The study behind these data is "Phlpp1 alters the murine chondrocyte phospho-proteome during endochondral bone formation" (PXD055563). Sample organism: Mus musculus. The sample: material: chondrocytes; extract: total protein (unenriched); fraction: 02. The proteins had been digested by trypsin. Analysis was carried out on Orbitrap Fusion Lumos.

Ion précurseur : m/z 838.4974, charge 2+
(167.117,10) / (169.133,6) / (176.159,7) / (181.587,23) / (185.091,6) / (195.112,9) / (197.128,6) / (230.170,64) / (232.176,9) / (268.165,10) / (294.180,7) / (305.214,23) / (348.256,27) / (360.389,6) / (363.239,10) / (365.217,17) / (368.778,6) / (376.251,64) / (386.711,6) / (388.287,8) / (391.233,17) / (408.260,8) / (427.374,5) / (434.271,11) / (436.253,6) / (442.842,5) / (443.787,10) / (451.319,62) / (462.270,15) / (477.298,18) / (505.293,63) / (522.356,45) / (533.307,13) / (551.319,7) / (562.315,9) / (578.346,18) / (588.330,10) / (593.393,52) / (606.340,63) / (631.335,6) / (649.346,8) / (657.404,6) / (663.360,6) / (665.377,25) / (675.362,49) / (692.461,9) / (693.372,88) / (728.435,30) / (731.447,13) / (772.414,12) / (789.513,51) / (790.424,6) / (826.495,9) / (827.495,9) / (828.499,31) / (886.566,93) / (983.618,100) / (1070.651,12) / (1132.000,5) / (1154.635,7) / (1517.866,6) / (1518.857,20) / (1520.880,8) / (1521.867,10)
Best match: [TMTpro]-AETSPPPVAAK[TMTpro] - 0.99
Mods: a TMTpro tag on the N-terminus and a TMTpro tag on K11; Precursor error: +0.0 ppm; Intensity explained: 74%; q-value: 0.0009; Protein match: Cordon-bleu protein-like 1 (Cobll1, Q3UMF0); Residues: 1089-1099; Observed mass: 1674.980 Da; Stretches of unproven order: none
Fragment annotation: 983.618 y7; 886.566 y6; 693.372 b4; 376.251 b1; 505.293 b2; 606.340 b3; 451.319 y1; 593.393 y3; 789.513 y5; 675.362 b4-H2O; 522.356 y2; 348.256 a1; 665.377 a4; 305.214 tag ion; 578.346 a3; 477.298 a2; 365.217 int. PPVA; 391.233 int. PPPV; 462.270 int. PPPVA; 533.307 int. PPPVAA; 772.414 b5-H2O; 1070.651 y8; 268.165 int. PVA; 588.330 b3-H2O; 167.117 int. PP-CO; 443.787 y6++; 692.461 y4; 195.112 int. PP; 1154.635 b9; 294.180 int. PPV; 436.253 int. PPVAA; 790.424 b5; 185.091 int. SP; 169.133 int. PV-CO; 197.128 int. PV